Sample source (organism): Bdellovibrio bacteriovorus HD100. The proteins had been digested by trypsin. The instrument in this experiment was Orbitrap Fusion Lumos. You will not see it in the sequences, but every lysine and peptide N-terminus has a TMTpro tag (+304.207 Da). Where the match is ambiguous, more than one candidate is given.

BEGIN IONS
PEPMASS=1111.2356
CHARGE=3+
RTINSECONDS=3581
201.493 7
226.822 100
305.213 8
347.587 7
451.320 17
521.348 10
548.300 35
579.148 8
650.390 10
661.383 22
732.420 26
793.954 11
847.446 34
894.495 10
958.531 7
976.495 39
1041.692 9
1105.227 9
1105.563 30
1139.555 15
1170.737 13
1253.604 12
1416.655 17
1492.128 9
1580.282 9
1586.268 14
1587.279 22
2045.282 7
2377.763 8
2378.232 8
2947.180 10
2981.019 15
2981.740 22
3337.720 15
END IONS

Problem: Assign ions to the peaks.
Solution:
* 451.32 = y1
* 1041.69 = y4
* 521.35 = y4^2
* 1170.74 = y5
* 650.39 = y6^2
* 793.95 = y9^2
* 894.50 = y11^2
* 958.53 = y12^2
* 548.30 = b2
* 661.38 = b3
* 732.42 = b4
* 847.45 = b5
* 976.50 = b6
* 1139.56 = b7
* 1253.60 = b8
* 1416.66 = b9
* 1105.23 = precursor-18^3
* 1105.56 = precursor-17^3
* 305.21 = tag ion

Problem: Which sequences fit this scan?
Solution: QDIADEYNYQNSGMVEEGTKK
How sure: secure, 99%

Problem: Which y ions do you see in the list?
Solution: y1, y4, y5, y6, y9, y11 and y12.

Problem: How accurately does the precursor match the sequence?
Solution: Expected m/z 1111.2359; deviation -0.3 ppm.

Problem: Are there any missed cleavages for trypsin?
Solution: 1 left uncut: after K20.